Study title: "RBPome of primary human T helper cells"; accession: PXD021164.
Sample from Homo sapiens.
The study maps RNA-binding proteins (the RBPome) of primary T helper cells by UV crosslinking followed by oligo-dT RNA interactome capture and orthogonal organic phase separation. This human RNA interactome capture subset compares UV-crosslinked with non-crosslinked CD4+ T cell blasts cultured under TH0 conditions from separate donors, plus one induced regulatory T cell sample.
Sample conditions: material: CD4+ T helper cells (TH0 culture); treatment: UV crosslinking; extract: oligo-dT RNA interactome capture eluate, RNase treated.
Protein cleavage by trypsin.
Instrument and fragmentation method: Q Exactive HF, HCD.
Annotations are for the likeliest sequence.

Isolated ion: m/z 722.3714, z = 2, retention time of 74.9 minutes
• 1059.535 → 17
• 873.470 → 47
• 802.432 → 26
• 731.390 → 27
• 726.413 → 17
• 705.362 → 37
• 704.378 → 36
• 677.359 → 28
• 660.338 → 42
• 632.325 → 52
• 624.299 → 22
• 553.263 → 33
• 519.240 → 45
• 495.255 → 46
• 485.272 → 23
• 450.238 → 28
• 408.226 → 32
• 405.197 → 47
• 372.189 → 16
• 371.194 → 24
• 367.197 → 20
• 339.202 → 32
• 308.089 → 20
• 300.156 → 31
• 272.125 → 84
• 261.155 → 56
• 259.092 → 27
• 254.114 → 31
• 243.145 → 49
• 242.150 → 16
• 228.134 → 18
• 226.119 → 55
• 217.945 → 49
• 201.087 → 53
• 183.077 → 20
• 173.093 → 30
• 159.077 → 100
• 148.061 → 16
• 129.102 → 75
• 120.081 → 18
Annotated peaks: 272.125 [b3]; 201.087 [b2]; 632.325 [y5]; 243.145 [internal NK]; 873.470 [y8]; 405.197 [y3]; 519.240 [y4]; 553.263 [b5-H2O]; 254.114 [b3-H2O]; 300.156 [internal LE[Carbamidomethyl]]; 173.093 [a2]; 731.390 [y6]; 259.092 [y2-H2O]; 802.432 [y7]; 371.194 [internal ALE[Carbamidomethyl]]; 485.272 [internal LNKE]; 624.299 [b6-H2O]; 183.077 [b2-H2O]; 367.197 [b4-H2O]; 228.134 [internal LN]; 1059.535 [y9]; 148.061 [y1]; 372.189 [internal NKE]; 242.150 [internal AAV]
Ranked matches:
1. EAALE[Carbamidomethyl]AAVLNKEE (0.90)
Modified residues: carbamidomethylation on E5; Theoretical neutral mass: 1442.7253 Da; Mass error: +2.0 ppm; Explained intensity: 54%; Backbone bonds with an ion: 10 of 12; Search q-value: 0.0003